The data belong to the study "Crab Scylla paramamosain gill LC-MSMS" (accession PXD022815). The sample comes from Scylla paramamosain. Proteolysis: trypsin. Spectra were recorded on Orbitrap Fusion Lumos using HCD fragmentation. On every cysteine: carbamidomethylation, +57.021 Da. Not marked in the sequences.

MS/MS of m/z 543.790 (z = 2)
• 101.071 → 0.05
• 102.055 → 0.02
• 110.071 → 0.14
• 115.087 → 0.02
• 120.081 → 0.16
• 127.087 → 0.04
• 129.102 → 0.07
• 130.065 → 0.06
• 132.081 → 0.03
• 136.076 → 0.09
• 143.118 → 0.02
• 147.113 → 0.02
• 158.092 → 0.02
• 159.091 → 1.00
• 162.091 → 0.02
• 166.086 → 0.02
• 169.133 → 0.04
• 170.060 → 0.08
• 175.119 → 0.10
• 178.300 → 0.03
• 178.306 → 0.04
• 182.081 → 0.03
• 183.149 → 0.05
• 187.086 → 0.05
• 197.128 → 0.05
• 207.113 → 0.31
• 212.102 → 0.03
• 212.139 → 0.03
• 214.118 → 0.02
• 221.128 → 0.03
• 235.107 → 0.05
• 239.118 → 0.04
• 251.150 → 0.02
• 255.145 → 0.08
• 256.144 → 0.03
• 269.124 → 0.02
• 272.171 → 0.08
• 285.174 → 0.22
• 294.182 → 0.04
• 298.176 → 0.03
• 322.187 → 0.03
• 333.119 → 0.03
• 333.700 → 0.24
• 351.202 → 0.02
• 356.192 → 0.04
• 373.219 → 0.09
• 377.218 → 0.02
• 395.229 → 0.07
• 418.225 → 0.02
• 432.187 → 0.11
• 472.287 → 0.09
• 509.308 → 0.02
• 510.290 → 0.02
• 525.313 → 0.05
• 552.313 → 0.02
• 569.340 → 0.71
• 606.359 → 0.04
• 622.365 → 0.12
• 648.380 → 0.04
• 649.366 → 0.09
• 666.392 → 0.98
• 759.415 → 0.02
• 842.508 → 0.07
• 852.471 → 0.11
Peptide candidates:
* SFWPPVTPR	confident, 99%
Formula: C53H75N13O12 | Theoretical neutral mass: 1085.5658 Da | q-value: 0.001 | Protein match: NIPSNAP domain-containing protein (O3P69_006000, A0AAW0U4B8) | Position in protein: 167-175 | Taxon: Scylla paramamosain | Observed mass: 1085.565 Da | Residues whose order the peaks leave open: S1-F2
Ion assignments:
* 159.091 = imm(W)
* 666.392 = y6
* 569.340 = y5
* 207.113 = a2
* 333.700 = y6 2+
* 285.174 = y5 2+
* 120.081 = imm(F)
* 852.471 = y7
* 175.119 = y1
* 649.366 = y6-NH3
* 472.287 = y4
* 373.219 = y3
* 272.171 = y2
* 255.145 = y2-NH3
* 395.229 = int. PPVT
* 235.107 = b2
* 197.128 = int. PV
* 294.182 = int. PPV
* 169.133 = int. PV-CO
* 648.380 = y6-H2O
* 356.192 = y3-NH3
* 298.176 = int. PVT
* 158.092 = y1-NH3
* 552.313 = y5-NH3
* 418.225 = y7-NH3 2+